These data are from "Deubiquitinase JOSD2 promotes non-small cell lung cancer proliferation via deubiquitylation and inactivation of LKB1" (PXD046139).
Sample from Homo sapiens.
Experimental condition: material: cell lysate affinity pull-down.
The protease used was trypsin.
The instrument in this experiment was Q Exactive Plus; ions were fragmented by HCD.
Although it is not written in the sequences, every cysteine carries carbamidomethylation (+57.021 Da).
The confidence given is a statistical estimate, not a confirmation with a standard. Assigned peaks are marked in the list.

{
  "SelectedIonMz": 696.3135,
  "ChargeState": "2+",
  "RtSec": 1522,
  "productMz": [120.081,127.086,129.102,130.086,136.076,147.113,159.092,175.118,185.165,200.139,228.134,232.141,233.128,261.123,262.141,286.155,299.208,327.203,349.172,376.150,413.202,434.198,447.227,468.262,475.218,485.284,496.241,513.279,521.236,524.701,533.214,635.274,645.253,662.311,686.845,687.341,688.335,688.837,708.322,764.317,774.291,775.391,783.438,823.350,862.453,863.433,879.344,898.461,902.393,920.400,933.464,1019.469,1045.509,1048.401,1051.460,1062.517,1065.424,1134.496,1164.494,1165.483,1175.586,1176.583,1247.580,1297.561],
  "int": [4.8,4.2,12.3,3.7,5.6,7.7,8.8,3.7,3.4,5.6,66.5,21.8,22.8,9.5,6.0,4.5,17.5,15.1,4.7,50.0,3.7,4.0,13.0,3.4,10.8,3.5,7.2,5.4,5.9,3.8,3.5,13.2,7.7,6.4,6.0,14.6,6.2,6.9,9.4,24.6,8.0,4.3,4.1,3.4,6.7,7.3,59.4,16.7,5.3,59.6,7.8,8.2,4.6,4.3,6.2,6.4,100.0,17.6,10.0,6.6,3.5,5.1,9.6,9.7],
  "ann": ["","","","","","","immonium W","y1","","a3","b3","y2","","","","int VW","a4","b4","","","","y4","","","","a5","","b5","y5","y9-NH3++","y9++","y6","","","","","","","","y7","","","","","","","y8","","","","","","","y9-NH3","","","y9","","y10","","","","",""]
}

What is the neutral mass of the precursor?
The calculation (m/z − 1.00728) × 2 returns 1390.612 Da.

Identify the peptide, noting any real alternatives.
GGLVWDENSSDGR (prob. 0.99)